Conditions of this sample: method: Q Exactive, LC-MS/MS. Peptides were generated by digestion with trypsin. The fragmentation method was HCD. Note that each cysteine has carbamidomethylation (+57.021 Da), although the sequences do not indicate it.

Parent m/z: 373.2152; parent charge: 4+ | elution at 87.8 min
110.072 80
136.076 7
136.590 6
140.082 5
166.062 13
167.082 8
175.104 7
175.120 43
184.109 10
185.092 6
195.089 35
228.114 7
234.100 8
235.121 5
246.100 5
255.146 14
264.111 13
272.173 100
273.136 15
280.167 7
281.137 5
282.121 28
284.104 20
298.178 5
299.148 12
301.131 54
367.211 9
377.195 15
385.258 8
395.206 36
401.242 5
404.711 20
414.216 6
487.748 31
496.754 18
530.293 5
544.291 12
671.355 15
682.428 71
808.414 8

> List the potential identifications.
HGSIIYHPSLLPR - high; HGSIIYHPSILPR - very low
Leucine and isoleucine cannot be told apart here.

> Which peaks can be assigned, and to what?
175.12	y1
272.17	y2
136.59	y2²⁺
385.26	y3
682.43	y6
195.09	b2
282.12	b3
395.21	b4
671.36	b6
808.41	b7
404.71	b7²⁺
496.75	b9²⁺
255.15	y2-NH3
401.24	y7-H2O²⁺
264.11	b3-H2O
377.20	b4-H2O
487.75	b9-H2O²⁺
544.29	b10-H2O²⁺
367.21	a4
167.08	internal PS-H2O
185.09	internal PS
235.12	internal HP
273.14	internal YH-CO
280.17	internal PSL-H2O
298.18	internal PSL
301.13	internal YH
414.22	internal IYH
110.07	H immonium
136.08	Y immonium